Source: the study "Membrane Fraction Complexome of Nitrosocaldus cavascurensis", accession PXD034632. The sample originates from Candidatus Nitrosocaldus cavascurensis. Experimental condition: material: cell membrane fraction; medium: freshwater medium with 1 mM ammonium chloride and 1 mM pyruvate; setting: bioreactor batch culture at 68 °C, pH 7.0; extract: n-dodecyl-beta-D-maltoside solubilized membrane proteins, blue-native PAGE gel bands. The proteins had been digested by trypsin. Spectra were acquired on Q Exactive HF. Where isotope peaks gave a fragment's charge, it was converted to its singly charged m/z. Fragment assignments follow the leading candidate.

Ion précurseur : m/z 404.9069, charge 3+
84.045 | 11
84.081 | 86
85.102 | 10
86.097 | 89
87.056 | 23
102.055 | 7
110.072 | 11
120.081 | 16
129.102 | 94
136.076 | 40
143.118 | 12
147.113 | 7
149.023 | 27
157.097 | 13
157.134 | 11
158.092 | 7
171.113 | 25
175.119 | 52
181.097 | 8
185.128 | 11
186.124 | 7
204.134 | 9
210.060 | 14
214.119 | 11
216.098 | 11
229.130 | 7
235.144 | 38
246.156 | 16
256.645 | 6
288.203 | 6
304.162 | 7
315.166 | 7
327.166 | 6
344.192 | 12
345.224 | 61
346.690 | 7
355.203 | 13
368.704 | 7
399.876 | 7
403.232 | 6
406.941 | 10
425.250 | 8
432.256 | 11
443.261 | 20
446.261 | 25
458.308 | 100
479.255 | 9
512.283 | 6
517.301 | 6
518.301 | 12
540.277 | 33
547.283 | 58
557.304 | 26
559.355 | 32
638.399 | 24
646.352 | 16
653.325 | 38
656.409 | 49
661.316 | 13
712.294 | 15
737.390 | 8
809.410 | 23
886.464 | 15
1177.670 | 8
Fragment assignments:
m/z 175.119: y1
m/z 246.156: y2
m/z 345.224: y3
m/z 458.308: y4
m/z 559.355: y5
m/z 656.409: y6
m/z 344.192: b3
m/z 443.261: b4
m/z 557.304: b5
m/z 158.092: y1-NH3
m/z 229.130: y2-NH3
m/z 638.399: y6-H2O
m/z 327.166: b3-NH3
m/z 425.250: b4-H2O
m/z 540.277: b5-NH3
m/z 737.390: b7-H2O
m/z 315.166: int. TNV
m/z 84.081: imm K-NH3
m/z 86.097: imm L/I
m/z 87.056: imm N
First choice: KTNVNPTIVAR [firm]
Modified residues: none | Molecular formula: C52H93N17O16 | Share of listed intensity explained: 48% | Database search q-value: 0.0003 | From protein: DUF432 domain-containing protein (NCAV_1319, A0A2K5AS74) | Protein positions: 233-243 | Organism: Candidatus Nitrosocaldus | Observed mass: 1211.699 Da